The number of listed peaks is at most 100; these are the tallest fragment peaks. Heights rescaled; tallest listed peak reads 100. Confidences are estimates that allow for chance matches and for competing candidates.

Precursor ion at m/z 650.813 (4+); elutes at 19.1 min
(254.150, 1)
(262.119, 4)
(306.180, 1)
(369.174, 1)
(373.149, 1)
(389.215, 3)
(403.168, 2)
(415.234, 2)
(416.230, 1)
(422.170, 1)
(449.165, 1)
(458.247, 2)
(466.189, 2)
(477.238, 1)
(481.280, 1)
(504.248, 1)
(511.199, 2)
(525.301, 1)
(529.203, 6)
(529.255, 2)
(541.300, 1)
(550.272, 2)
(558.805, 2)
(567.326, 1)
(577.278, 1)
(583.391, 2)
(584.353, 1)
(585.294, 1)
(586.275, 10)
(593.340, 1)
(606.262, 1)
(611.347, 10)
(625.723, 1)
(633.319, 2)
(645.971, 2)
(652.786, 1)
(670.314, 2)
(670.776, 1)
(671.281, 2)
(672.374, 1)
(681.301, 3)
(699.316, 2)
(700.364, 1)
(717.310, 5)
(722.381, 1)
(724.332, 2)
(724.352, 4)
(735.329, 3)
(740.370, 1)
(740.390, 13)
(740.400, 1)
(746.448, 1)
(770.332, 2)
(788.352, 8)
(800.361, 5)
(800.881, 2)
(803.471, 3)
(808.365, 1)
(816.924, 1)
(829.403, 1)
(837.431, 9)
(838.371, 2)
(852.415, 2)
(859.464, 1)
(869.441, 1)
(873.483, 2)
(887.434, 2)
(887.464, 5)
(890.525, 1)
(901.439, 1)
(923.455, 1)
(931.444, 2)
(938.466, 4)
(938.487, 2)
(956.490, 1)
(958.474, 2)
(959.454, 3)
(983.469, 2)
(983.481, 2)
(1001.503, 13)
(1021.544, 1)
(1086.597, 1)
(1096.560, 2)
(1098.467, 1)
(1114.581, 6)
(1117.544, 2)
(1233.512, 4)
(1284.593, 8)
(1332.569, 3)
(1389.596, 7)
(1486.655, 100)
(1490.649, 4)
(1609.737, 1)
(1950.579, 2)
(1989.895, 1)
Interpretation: KAGGTPVEFNLPGVC[Carbamidomethyl]DGIAMGHGGMK [secure, 99%]
Modifications: carbamidomethylation on C15
Calculated monoisotopic mass: 2599.2345 Da
Share of listed intensity explained: 64%
Bonds covered: 15 of 25
Protein match: Dihydroxy-acid dehydratase (ilvD, B2UR52)
Location: 63-88
Protein's organism: Akkermansia muciniphila
Residues whose order the peaks leave open: K1-T5, P6-V7, C15-D16, H22-K26
Labelled peaks: {"254.150": "int. PGV", "262.119": "int. FN", "306.180": "b7++", "415.234": "b5", "504.248": "int. EFNL", "529.203": "int. PGVC[Carbamidomethyl]D", "529.255": "y5", "586.275": "y6", "593.340": "b7-H2O", "611.347": "b7", "700.364": "int. PVEFNL", "717.310": "y7", "722.381": "b8-H2O", "735.329": "y15-NH3++", "740.390": "b8", "788.352": "y8", "800.361": "y16++", "859.464": "a9", "869.441": "b9-H2O", "887.464": "b9", "901.439": "y9", "958.474": "y10", "983.481": "b10-H2O", "1001.503": "b10", "1086.597": "a11", "1096.560": "b11-H2O", "1114.581": "b11", "1233.512": "y12", "1332.569": "y13", "1389.596": "y14", "1486.655": "y15", "1989.895": "y19"}

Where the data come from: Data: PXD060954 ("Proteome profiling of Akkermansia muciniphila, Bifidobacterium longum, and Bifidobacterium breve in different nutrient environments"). This sample is of Akkermansia muciniphila ATCC BAA-835 origin. Experimental condition: strain: ATCC BAA-835; treatment: monoculture; medium: BHI base medium; material: cell pellet; time: 24 h. Proteins were digested with trypsin. Note that the instrument was timsTOF Pro.